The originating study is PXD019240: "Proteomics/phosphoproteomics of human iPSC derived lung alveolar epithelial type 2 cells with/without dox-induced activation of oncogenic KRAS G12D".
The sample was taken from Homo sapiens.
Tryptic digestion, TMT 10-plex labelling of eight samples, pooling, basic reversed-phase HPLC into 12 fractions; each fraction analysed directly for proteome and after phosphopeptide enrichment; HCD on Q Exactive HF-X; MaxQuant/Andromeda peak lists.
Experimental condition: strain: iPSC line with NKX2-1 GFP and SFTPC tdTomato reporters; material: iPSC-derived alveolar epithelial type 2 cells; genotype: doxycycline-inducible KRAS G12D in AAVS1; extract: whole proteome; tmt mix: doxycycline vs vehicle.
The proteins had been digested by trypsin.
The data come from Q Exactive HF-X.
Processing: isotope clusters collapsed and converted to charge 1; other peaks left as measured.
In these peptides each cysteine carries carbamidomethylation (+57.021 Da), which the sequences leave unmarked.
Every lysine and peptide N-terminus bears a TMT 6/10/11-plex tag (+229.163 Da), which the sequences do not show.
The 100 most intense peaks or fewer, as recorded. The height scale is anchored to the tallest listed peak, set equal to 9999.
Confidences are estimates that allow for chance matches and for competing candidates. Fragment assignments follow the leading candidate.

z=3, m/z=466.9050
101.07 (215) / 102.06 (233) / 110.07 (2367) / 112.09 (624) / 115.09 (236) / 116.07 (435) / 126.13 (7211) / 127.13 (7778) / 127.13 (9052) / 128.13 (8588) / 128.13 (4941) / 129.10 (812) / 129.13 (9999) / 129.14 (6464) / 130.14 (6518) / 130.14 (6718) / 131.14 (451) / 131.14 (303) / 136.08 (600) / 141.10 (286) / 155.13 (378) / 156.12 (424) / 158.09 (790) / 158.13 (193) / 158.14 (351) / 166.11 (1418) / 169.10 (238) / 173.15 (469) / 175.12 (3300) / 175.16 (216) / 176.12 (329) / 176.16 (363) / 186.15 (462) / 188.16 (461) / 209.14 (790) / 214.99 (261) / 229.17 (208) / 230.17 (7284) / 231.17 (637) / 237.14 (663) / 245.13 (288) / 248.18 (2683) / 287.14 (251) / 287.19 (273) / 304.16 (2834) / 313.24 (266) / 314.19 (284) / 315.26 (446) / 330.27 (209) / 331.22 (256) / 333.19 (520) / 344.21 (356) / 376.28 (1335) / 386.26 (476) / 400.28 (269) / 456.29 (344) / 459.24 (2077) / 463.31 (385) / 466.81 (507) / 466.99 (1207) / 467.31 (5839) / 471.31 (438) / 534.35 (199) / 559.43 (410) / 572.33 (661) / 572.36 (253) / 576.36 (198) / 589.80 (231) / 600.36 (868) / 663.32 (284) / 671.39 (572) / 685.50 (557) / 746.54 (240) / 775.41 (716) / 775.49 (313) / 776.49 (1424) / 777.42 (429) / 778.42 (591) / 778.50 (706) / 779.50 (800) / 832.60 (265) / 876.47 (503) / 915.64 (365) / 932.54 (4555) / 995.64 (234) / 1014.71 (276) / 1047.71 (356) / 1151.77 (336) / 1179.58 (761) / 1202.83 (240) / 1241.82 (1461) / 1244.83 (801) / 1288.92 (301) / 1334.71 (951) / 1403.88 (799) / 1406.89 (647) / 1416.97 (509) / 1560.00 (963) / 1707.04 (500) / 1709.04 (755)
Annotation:
112.09  immonium R-NH3
126.13  reporter
127.13  reporter
127.13  reporter
128.13  reporter
128.13  reporter
129.13  reporter
129.14  reporter
130.14  reporter
130.14  reporter
131.14  reporter
131.14  reporter
136.08  immonium Y
158.09  y1-NH3
166.11  y2^2
175.12  y1
176.12  y1 isotope
230.17  tag ion
231.17  tag ion isotope
287.19  b1
314.19  y2-NH3
331.22  y2
344.21  b2
459.24  b3
572.33  b4
663.32  y5-NH3
876.47  y7-CH4SO
Rank 1: GGDLM[+15.9949]AYDRR (prob. 99%)
Molecular formula: C55[13C]4H96N17[15N]O19S | Monoisotopic mass: 1397.6924 Da | Error: +0.5 ppm | Explained intensity: 63% | Organism: Homo sapiens | Order taken from the database: M5-D8